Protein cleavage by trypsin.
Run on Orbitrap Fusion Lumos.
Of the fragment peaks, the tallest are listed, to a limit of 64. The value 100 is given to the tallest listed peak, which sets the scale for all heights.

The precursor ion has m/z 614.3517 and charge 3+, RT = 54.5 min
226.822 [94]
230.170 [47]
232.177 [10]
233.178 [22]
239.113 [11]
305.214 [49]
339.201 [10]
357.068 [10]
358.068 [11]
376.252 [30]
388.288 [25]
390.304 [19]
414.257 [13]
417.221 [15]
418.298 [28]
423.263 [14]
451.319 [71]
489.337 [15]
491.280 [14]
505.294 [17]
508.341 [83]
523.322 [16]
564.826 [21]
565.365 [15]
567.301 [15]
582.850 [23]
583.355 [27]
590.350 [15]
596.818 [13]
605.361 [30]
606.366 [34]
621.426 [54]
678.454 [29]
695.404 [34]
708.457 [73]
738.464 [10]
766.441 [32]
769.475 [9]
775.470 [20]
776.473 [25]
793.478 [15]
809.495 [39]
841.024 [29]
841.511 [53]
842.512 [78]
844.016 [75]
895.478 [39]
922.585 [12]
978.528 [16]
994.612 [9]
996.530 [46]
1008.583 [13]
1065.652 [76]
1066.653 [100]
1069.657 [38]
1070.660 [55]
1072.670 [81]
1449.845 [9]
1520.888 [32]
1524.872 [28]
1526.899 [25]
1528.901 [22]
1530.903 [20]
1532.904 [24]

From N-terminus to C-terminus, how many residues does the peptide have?
The peptide has 12 residues.

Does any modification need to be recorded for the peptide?
Yes. Mods: a TMTpro tag on the N-terminus and a TMTpro tag on K12.

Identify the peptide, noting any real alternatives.
[+304.2071]-AFTAAETHSIGK[+304.2071] [confident]

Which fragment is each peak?
508.341: y(2); 708.457: y(4); 451.319: y(1); 621.426: y(3); 305.214: intact tag; 996.530: b(7); 895.478: b(6); 695.404: b(4); 766.441: b(5); 376.252: b(1); 564.826: y(8)-H2O 2+; 978.528: b(7)-H2O; 523.322: b(2); 567.301: b(8) 2+; 423.263: y(5) 2+; 414.257: y(5)-H2O 2+

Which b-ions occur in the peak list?
b1, b2, b4, b5, b6, b7 and b8.

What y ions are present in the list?
y1, y2, y3, y4 and y5.

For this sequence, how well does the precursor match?
The m/z should be 614.3519 in theory, so the error is -0.4 ppm.